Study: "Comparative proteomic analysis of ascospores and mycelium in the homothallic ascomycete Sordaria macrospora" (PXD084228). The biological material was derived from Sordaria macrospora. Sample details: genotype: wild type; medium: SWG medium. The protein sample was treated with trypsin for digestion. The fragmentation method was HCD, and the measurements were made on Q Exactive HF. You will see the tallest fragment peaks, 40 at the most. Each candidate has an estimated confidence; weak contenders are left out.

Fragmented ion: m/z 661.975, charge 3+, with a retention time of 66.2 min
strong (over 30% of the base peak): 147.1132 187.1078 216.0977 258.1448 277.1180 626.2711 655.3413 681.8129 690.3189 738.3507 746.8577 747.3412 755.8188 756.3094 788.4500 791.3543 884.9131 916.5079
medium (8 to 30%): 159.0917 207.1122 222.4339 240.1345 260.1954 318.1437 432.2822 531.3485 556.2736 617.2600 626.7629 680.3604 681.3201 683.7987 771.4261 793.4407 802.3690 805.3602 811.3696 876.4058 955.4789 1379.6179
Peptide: TNFEIPEQQWAQVVEK with a calcium ion in place of two protons (+37.947 Da); the site is not settled (prob. 0.40)
Assignments: 147.1132 -> y1, 159.0917 -> immonium W, 216.0977 -> b2, 258.1448 -> y2-H2O, 277.1180 -> int(FE), 681.3201 -> y11-H2O 2+, 681.8129 -> y11-NH3 2+, 690.3189 -> y11 2+, 738.3507 -> y12-NH3 2+, 746.8577 -> y12 2+, 802.3690 -> y13-H2O 2+, 811.3696 -> y13 2+, 876.4058 -> y14-NH3 2+, 884.9131 -> y14 2+, 1379.6179 -> y11